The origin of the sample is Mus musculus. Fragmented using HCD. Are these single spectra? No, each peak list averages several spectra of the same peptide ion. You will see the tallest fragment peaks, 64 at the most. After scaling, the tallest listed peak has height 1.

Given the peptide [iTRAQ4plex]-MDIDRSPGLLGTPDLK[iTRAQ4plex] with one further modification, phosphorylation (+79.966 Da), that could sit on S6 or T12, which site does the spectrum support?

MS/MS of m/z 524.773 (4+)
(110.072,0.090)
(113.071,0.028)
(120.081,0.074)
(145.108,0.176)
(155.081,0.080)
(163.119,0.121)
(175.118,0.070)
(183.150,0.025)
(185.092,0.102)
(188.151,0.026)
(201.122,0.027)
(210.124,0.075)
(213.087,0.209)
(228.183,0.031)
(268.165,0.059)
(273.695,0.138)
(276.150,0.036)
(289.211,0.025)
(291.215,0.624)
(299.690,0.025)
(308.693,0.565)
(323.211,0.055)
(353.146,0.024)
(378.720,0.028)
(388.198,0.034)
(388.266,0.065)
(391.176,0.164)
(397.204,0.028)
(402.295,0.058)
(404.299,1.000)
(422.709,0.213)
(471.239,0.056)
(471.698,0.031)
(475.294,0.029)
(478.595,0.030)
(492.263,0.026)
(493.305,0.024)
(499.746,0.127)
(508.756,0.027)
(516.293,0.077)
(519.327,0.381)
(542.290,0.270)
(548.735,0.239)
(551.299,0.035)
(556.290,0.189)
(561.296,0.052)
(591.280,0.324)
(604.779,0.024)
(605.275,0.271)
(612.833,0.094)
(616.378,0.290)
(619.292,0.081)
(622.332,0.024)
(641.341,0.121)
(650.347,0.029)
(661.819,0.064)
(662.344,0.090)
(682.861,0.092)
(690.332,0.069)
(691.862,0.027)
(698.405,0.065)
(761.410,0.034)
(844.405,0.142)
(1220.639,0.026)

S6 bears the modification, and the peptide is [iTRAQ4plex]-MDIDRS[Phospho]PGLLGTPDLK[iTRAQ4plex]. With the modification on S6 there is a fit to b8^2 at 548.735, b9^2 at 605.275 and b11^2 at 690.332; with it on T12 there is not.

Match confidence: high
What each peak is: 404.30 -> y2, 291.22 -> y1, 308.69 -> y4^2, 519.33 -> y3, 616.38 -> y4, 605.28 -> b9^2, 548.74 -> b8^2, 422.71 -> b6-98^2, 213.09 -> PD internal, 556.29 -> b9-98^2, 145.11 -> tag ion, 391.18 -> b2, 844.41 -> b6-98, 499.75 -> b8-98^2, 641.34 -> b11-98^2, 185.09 -> PD-28 internal, 612.83 -> b10-98^2, 619.29 -> b4, 155.08 -> PG internal, 690.33 -> b11^2, 661.82 -> b10^2, 268.17 -> PGL internal, 471.24 -> b7-98^2, 276.15 -> b1, 388.20 -> b5^2, 471.70 -> b6^2, 378.72 -> y6-18^2, 691.86 -> b12-98^2, 299.69 -> y4-18^2